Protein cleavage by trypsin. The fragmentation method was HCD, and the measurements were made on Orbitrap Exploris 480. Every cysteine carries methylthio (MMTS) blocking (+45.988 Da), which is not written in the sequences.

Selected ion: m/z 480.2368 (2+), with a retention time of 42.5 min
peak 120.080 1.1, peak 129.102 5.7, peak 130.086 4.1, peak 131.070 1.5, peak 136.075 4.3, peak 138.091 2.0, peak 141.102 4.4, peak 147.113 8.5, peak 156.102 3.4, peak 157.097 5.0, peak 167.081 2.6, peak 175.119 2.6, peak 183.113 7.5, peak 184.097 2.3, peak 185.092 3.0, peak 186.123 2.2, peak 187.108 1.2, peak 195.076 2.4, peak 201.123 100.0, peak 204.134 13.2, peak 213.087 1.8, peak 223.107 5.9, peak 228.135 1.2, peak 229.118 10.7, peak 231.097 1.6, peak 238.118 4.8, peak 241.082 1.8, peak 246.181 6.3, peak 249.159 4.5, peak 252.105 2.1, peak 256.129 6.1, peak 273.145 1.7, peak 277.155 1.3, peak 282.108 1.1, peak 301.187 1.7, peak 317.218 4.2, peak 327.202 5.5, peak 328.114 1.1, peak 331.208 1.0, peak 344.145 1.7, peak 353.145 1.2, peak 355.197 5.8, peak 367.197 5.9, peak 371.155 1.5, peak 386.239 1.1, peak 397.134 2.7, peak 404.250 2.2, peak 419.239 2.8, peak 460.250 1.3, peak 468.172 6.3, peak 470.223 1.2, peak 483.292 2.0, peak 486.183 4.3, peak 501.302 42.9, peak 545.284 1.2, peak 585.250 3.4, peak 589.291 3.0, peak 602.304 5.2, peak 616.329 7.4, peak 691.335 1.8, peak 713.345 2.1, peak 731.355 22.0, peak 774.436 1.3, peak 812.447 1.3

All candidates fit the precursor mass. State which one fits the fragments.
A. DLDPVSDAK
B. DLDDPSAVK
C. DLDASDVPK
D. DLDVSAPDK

Option: B; peptide: DLDDPSAVK. The b and y ions that match come to 5 for A, 9 for B, 7 for C and 5 for D.

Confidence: confident
Explained peaks: y1-H2O at 129.102 | y1-NH3 at 130.086 | y1 at 147.113 | PS-CO internal at 157.097 | PS-H2O internal at 167.081 | PS internal at 185.092 | a2 at 201.123 | DP internal at 213.087 | b2 at 229.118 | PSA-H2O internal at 238.118 | y2 at 246.181 | PSA internal at 256.129 | y3 at 317.218 | DDP internal at 328.114 | b3 at 344.145 | PSAV internal at 355.197 | DPSA internal at 371.155 | y4-H2O at 386.239 | y4 at 404.250 | y5-H2O at 483.292 | y5 at 501.302 | y6 at 616.329 | y7-H2O at 713.345 | y7 at 731.355